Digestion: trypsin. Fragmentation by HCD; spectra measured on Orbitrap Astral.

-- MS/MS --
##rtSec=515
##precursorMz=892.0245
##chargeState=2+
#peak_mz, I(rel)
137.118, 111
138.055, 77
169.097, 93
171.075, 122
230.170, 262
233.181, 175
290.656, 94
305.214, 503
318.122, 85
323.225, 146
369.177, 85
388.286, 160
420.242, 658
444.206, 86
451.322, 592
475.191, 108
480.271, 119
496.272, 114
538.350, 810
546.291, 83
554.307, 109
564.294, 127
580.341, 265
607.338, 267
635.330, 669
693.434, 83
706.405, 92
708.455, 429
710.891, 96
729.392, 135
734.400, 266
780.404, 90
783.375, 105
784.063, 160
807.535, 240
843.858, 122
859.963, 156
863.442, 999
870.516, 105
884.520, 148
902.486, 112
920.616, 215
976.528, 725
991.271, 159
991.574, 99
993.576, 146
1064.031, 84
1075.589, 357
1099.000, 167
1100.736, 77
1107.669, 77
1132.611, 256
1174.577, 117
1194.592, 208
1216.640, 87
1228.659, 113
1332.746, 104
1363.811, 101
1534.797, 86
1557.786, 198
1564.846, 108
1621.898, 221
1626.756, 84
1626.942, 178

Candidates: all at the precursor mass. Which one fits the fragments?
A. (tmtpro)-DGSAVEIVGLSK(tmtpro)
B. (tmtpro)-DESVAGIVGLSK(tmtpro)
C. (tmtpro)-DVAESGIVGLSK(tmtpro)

A; (tmtpro)-DGSAVEIVGLSK(tmtpro). b and y ions matched to peaks: 15 for A, 12 for B and 12 for C.

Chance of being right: 0.99
Ion assignments:
305.214,intact tag
420.242,b1
451.322,y1
538.350,y2
546.291,b3-H2O
564.294,b3
607.338,a4
635.330,b4
706.405,a5
708.455,y4
734.400,b5
807.535,y5
863.442,b6
920.616,y6
976.528,b7
1075.589,b8
1132.611,b9
1332.746,b11
1363.811,y11